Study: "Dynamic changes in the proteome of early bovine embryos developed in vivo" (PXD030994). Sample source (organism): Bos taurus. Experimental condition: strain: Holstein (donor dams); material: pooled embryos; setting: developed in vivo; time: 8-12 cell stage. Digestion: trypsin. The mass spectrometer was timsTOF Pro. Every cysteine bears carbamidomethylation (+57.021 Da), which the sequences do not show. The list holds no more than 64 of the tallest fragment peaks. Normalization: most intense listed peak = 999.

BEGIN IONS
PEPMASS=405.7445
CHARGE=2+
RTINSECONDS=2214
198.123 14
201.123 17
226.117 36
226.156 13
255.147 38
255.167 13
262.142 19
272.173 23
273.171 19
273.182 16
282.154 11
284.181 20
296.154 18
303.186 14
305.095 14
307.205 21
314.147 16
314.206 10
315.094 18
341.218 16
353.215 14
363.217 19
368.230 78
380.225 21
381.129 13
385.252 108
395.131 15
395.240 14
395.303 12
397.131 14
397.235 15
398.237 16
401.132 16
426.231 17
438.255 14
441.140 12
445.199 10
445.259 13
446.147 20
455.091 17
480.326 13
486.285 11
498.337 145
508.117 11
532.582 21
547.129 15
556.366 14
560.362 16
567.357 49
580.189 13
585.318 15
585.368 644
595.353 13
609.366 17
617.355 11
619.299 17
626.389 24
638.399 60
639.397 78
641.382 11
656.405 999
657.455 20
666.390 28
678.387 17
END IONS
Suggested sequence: GPASILPR
Probability correct: 99%
PTMs: none | Formula: C36H63N11O10 | Measured neutral mass: 809.474 Da | Residues the ladder does not order: G1-P2, P7-R8
What each peak is:
m/z 198.123: a3
m/z 201.123: internal SI
m/z 226.117: b3
m/z 255.147: y2-NH3
m/z 272.173: y2
m/z 284.181: y5-H2O++
m/z 314.206: internal SIL
m/z 368.230: y3-NH3
m/z 385.252: y3
m/z 397.235: precursor-NH3++
m/z 398.237: a5
m/z 426.231: b5
m/z 480.326: y4-H2O
m/z 498.337: y4
m/z 567.357: y5-H2O
m/z 585.368: y5
m/z 638.399: y6-H2O
m/z 656.405: y6